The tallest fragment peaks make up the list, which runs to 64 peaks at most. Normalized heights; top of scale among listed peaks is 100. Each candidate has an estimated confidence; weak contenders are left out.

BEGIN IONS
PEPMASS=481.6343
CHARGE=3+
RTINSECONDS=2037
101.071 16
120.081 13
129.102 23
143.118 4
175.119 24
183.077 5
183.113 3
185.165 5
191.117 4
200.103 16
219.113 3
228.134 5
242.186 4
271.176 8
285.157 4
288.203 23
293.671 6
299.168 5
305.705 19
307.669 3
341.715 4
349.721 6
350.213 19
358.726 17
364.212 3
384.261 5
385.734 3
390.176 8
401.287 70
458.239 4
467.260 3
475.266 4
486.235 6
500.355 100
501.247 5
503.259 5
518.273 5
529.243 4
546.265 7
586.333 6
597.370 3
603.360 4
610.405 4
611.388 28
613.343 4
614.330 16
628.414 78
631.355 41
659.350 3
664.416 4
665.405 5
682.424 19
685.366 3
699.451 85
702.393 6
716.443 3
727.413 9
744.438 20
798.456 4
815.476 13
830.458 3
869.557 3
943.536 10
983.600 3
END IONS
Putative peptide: IKAFNGLAQVILR (almost certain)
Calculated monoisotopic mass: 1441.8769 Da | Intensity explained: 77% | Cleavages seen: 11 of 12 | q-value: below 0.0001 | Protein: Glycoside hydrolase family 2 sugar binding (Amuc_0290, B2UMS6) | Taxon: Akkermansia muciniphila | Order not fixed by the main ion series: A3-F4
What each peak is:
  101.071 Imm-Q
  120.081 Imm-F
  175.119 y1
  191.117 AF-CO internal
  200.103 AQ internal
  219.113 AF internal
  228.134 QV internal
  242.186 b2
  271.176 y2-NH3
  285.157 NGL internal
  288.203 y2
  307.669 b6-NH3++
  341.715 y6-NH3++
  364.212 b7-NH3++
  384.261 y3-NH3
  390.176 AFNG internal
  401.287 y3
  500.355 y4
  603.360 a6
  611.388 y5-NH3
  613.343 b6-H2O
  614.330 b6-NH3
  628.414 y5
  631.355 b6
  665.405 y12++
  682.424 y6-NH3
  699.451 y6
  716.443 a7
  727.413 b7-NH3
  744.438 b7
  798.456 b8-NH3
  815.476 b8
  869.557 y8
  943.536 b9
  983.600 y9

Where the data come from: In terms of species, the sample is from Akkermansia muciniphila ATCC BAA-835. The sample: strain: MucT (ATCC BAA-835); material: cells; medium: basal medium; treatment: vehicle control; time: 21 h. Digestion was done with trypsin. Setup: Orbitrap Exploris 480, HCD.